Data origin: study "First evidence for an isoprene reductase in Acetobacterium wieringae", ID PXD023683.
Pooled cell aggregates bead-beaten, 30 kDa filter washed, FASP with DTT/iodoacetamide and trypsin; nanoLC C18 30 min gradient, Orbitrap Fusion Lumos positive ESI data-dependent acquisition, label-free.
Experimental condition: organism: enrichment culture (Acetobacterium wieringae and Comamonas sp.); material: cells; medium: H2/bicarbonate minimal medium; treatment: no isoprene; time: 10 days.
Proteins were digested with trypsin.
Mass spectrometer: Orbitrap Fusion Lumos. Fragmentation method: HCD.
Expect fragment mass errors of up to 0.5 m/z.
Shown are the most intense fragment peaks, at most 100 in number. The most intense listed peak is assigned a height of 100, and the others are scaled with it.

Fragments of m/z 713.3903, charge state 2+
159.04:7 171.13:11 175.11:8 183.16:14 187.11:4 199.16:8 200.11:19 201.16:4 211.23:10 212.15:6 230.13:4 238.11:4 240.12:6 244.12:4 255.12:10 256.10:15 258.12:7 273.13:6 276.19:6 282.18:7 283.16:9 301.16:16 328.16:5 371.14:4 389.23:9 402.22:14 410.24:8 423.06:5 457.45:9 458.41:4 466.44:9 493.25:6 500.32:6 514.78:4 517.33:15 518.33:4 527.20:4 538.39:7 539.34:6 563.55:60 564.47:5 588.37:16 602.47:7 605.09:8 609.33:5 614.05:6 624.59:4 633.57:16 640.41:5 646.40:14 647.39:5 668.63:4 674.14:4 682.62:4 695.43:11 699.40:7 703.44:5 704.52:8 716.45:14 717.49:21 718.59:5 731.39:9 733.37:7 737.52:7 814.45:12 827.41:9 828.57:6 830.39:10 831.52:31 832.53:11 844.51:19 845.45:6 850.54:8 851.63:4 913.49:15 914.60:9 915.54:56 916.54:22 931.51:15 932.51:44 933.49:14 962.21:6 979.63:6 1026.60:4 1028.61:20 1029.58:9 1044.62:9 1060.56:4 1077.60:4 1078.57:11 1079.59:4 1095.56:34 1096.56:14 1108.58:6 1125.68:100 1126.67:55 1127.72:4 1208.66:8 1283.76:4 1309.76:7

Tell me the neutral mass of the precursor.
The expression (m/z − 1.00728) × 2 evaluates to 1424.766 Da.

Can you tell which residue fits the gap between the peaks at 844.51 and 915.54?
A gap of 71.03 fits alanine (A), residue mass 71.04.

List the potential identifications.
{"AAGTPLAQQAQLEK": 0.99}

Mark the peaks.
[(1125.68, "y10"), (563.55, "y10^2+"), (915.54, "y8"), (1126.67, "y10 13C"), (916.54, "y8 13C"), (1028.61, "y9"), (844.51, "y7"), (200.11, "b3"), (633.57, "y12-H2O^2+"), (301.16, "b4"), (588.37, "y5"), (517.33, "y4"), (716.45, "y6"), (389.23, "y3"), (283.16, "b4-H2O"), (1029.58, "y9 13C"), (704.52, "precursor-H2O^2+"), (1208.66, "y11-H2O"), (258.12, "y2-H2O"), (699.40, "y6-NH3"), (500.32, "y4-NH3"), (1108.58, "y10-NH3"), (273.13, "a4"), (845.45, "y7 13C"), (276.19, "y2"), (493.25, "b6-H2O"), (1283.76, "y12"), (514.78, "y9^2+"), (518.33, "y4 13C")]

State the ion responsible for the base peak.
It is y10 at m/z 1125.68: the last 10 residues (PLAQQAQLEK), charge 1+.